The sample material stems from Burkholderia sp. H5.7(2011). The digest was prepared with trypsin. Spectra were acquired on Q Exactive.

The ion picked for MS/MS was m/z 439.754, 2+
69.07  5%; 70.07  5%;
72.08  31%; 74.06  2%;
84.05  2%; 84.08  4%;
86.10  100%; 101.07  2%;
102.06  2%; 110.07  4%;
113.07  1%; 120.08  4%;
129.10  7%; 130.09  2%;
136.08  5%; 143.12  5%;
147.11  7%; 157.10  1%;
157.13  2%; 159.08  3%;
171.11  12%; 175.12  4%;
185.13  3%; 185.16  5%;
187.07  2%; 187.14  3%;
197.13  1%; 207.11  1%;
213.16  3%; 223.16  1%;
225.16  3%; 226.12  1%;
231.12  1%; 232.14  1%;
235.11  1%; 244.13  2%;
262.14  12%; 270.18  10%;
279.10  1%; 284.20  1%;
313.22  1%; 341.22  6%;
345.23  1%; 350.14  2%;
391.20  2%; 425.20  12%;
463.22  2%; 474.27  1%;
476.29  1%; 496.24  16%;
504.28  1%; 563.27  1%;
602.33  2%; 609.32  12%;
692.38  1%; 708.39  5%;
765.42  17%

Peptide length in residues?
Residues: 8.

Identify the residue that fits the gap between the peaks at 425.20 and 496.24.
The residue mass of alanine (A) is 71.04, which matches the gap of 71.04.

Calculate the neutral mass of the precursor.
That works out to 877.493 Da: (m/z − 1.00728) × 2.

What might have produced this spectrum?
IGVIAYDK
Posterior probability: 0.99
Could also be: none

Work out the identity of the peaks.
147.11: y1, 262.14: y2, 425.20: y3, 496.24: y4, 609.32: y5, 708.39: y6, 765.42: y7, 171.11: b2, 270.18: b3, 129.10: y1-H2O, 130.09: y1-NH3, 244.13: y2-H2O, 143.12: a2, 157.10: int GV, 157.13: int IA-CO, 185.13: int IA, 185.16: int VI-CO, 207.11: int AY-CO, 213.16: int VI, 235.11: int AY, 279.10: int YD, 284.20: int VIA, 341.22: int GVIA, 350.14: int AYD, 463.22: int IAYD, 72.08: Imm-V, 84.08: Imm-K-NH3, 86.10: Imm-L/I, 136.08: Imm-Y

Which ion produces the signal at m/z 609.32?
mz=609.32; ion=y5; description=the last 5 residues (IAYDK), charge 1+

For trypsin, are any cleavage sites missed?
No missed sites.